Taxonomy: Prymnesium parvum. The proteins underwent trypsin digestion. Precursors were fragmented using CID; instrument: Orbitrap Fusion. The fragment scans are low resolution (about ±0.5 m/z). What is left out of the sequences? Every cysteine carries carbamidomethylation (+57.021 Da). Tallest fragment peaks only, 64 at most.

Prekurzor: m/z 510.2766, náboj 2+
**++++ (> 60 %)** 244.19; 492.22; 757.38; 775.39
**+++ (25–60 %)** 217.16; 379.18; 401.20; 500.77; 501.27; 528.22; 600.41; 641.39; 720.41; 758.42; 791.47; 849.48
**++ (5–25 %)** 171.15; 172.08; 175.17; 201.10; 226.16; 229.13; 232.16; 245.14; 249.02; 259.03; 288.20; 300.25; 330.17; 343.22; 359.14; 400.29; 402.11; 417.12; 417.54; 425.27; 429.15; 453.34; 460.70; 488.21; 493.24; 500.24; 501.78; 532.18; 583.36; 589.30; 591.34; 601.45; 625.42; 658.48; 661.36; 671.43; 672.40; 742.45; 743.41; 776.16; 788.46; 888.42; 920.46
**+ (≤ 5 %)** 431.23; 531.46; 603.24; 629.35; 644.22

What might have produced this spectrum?
VAEEVIFGR (confidence 0.99)

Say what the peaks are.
[(171.15, "b2"), (175.17, "y1"), (232.16, "y2"), (300.25, "b3"), (379.18, "y3"), (401.20, "a4"), (425.27, "y7++"), (429.15, "b4"), (460.70, "y8++"), (492.22, "y4"), (493.24, "y4 13C"), (500.24, "a5"), (501.27, "p-H2O++"), (528.22, "b5"), (591.34, "y5"), (641.39, "b6"), (720.41, "y6"), (788.46, "b7"), (849.48, "y7"), (920.46, "y8")]

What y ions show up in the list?
y1, y2, y3, y4, y5, y6, y7 and y8.

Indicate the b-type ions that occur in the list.
b2, b3, b4, b5, b6 and b7.

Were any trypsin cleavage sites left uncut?
There are none.